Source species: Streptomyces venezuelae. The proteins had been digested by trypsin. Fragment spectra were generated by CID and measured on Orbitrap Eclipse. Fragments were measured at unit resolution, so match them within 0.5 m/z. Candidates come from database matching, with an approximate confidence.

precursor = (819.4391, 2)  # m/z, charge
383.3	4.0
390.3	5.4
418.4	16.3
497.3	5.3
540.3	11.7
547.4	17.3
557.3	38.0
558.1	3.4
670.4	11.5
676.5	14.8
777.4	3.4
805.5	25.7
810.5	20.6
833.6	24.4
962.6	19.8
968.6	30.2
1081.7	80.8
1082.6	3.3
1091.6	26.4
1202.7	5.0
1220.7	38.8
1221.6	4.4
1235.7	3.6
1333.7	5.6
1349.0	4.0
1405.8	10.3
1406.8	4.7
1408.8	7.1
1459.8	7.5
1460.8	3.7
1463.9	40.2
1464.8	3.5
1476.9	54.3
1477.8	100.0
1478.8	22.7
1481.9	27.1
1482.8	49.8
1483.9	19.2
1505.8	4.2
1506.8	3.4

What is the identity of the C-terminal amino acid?
Arginine, symbol R.

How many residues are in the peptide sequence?
Its length is 11 residues.

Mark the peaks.
a(1) 390.3
b(1) 418.4
y(5)-NH3 540.3
b(2) 547.4
y(5) 557.3
y(5) M+1 558.1
y(6) 670.4
b(3) 676.5
a(4) 777.4
b(4) 805.5
precursor-H2O^2 810.5
y(7) 833.6
y(8) 962.6
b(5) 968.6
b(6) 1081.7
b(6) M+1 1082.6
y(9) 1091.6
y(10)-H2O 1202.7
y(10) 1220.7
y(10) M+1 1221.6
b(8) 1235.7
b(9) 1349.0
b(10) 1463.9
b(10) M+1 1464.8

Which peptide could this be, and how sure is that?
(+304.21)-LEEEYLPGLDR
P(correct): 99%

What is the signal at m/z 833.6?
Identity of m/z 833.6: y(7) - the last 7 residues (YLPGLDR), charge 1+.

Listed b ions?
b1, b2, b3, b4, b5, b6, b8, b9 and b10.